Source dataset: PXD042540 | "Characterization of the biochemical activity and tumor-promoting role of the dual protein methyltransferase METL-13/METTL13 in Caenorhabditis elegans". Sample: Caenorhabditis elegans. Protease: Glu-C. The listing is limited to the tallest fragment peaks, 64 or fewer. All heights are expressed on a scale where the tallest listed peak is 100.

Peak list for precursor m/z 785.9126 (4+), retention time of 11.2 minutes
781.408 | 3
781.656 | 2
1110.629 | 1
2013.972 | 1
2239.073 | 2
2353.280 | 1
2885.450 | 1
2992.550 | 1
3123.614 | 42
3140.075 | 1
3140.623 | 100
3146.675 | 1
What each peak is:
- y21, 2013.972
- y24 +PGA, 2239.073
- b10-NH3, 1110.629
- precursor-H2O 4+, 781.408
- precursor-NH3 4+, 781.656
- precursor, 3140.623
Rank 1: QKLYKLQPGAGGGSSSAPAKEEPKSAPAKEE
Certainty: 0.60